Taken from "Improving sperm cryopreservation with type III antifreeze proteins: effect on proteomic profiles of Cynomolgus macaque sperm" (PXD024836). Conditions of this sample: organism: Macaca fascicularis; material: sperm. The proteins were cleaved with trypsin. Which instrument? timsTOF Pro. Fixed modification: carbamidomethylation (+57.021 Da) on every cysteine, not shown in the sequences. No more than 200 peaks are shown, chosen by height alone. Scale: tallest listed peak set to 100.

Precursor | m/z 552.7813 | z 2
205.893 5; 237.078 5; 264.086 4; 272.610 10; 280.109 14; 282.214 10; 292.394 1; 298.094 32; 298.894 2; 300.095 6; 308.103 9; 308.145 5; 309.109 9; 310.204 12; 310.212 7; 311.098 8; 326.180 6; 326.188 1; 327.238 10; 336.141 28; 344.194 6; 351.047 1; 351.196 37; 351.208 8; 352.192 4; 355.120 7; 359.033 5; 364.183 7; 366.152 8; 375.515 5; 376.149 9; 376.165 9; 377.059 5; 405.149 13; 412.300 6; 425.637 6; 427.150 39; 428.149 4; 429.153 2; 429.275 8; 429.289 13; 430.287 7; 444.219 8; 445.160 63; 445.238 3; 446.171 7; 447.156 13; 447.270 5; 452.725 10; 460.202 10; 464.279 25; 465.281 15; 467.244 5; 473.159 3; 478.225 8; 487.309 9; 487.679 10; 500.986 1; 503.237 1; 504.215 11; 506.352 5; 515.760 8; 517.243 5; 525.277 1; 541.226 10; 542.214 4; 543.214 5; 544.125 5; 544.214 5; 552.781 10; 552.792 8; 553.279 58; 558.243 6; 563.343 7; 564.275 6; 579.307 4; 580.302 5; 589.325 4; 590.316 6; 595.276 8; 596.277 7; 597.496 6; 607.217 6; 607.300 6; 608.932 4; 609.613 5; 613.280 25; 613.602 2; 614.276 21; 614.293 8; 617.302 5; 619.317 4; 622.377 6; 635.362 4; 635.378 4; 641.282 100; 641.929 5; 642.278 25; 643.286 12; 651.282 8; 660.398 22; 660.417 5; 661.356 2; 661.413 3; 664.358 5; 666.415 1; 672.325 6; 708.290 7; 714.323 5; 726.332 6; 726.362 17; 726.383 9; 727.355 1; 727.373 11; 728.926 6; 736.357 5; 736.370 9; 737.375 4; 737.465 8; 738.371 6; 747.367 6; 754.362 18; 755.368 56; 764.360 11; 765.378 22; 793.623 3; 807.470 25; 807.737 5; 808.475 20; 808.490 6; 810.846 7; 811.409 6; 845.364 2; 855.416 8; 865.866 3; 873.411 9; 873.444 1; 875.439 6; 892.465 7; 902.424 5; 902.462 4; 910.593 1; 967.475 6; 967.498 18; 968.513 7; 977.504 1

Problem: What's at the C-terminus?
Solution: K (lysine).

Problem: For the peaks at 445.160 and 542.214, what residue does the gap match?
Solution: The gap amounts to 97.054; the matching residue is proline (P) at residue mass 97.053.

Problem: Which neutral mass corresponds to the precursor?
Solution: By the relation M = (m/z − 1.00728) × 2, M is 1103.548 Da.

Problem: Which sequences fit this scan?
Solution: HCFPVIFGK
Match confidence: secure, 99%
Could also be: none

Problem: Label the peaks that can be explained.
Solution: 298.094 b2, 310.212 int(PVI), 344.194 int(FPV), 351.196 y3, 427.150 b3-H2O, 445.160 b3, 464.279 y4, 465.281 y4+i, 542.214 b4, 552.781 p²⁺, 563.343 y5, 641.282 b5, 660.398 y6, 736.357 b6-H2O, 754.362 b6, 807.470 y7, 808.475 y7+i, 967.498 y8

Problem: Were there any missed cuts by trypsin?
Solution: None present.

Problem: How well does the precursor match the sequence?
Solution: That is an error of -9.6 ppm, since the calculated m/z is 552.7866.

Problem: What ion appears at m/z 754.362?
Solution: The peak at m/z 754.362 is the ion b6, which here means the first 6 residues (HCFPVI), charge 1+.